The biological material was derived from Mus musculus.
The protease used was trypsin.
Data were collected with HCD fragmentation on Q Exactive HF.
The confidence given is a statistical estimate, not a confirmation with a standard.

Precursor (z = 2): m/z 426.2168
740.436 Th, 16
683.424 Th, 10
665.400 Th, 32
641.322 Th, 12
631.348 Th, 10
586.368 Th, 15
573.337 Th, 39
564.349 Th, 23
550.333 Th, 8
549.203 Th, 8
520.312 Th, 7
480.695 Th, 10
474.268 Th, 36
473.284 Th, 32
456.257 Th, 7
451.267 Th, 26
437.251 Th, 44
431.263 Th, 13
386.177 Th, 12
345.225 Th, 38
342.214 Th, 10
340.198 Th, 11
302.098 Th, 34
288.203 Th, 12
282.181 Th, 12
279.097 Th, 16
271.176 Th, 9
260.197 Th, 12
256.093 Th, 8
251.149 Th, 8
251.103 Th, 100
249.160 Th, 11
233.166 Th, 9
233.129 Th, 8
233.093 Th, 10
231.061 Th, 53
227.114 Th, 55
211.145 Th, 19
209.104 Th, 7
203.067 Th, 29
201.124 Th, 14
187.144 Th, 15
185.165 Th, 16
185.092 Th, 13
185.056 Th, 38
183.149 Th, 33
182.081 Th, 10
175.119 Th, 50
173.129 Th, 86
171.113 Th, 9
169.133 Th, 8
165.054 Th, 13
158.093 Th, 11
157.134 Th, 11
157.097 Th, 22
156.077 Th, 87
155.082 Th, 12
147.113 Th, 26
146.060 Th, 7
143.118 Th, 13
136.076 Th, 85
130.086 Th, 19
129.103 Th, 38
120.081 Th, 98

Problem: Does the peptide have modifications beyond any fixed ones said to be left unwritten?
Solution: No, none.

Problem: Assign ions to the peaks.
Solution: imm(Y) (136.076), y1-NH3 (158.093), y1 (175.119), a2 (251.103), y2-NH3 (271.176), b2 (279.097), y2 (288.203), y3 (345.225), y4-H2O (456.257), y4 (474.268), y5 (573.337)

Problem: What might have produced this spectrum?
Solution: DYVEGLR
Est. probability: 99%
Also possible: none

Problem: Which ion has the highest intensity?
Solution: That's a2 at m/z 251.103, in other words the first 2 residues (DY), charge 1+, minus CO.